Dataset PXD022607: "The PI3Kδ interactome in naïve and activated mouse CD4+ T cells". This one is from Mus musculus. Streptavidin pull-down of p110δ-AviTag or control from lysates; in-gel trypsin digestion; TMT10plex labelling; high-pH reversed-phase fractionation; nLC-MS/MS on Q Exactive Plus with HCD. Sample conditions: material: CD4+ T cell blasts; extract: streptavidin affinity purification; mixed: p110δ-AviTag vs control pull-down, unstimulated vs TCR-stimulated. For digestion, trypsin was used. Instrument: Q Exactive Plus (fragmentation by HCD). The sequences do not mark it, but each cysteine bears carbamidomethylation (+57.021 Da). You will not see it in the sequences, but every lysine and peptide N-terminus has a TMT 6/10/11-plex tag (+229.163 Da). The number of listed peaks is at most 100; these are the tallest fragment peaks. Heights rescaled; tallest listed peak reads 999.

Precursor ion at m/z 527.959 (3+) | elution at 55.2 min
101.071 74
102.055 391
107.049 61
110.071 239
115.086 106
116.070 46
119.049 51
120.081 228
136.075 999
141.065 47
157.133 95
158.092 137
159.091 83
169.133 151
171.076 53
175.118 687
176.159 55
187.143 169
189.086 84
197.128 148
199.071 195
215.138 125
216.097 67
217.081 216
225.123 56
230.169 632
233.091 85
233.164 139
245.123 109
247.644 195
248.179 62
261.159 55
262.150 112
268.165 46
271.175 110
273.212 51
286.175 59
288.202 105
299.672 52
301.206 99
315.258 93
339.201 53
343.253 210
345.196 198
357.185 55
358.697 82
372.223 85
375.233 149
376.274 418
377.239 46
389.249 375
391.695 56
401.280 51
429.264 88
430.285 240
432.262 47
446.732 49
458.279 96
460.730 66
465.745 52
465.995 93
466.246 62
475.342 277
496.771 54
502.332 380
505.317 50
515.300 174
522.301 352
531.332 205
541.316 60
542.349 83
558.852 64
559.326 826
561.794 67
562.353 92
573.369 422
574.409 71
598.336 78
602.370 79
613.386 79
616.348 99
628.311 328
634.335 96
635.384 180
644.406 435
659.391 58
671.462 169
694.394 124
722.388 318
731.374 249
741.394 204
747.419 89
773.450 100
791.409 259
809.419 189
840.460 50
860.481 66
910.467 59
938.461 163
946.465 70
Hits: {"ISEYSEAAITIR": "very strong"}
Modified residues: only the fixed ones
Chemical formula: C67[13C]4H117N16[15N]O23
Matched intensity: 55%
Bond coverage: 11 of 11
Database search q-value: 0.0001
What each peak is: imm. E at 102.055, imm. Y at 136.075, y(1)-NH3 at 158.092, y(1) at 175.118, internal-IT-CO at 187.143, internal-SE-CO at 189.086, internal-IT-H2O at 197.128, internal-SE-H2O at 199.071, internal-IT at 215.138, internal-SE at 217.081, tag ion at 230.169, internal-AIT-H2O at 268.165, y(2)-NH3 at 271.175, internal-AIT at 286.175, y(2) at 288.202, a(1) at 315.258, b(1) at 343.253, y(3)-NH3 at 372.223, y(3) at 389.249, b(2) at 430.285, y(4) at 502.332, a(3) at 531.332, b(3)-H2O at 541.316, b(3) at 559.326, y(5) at 573.369, y(6) at 644.406, a(4) at 694.394, b(4) at 722.388, y(7) at 773.450, b(5)-H2O at 791.409, b(5) at 809.419, y(8) at 860.481, a(6) at 910.467, b(6) at 938.461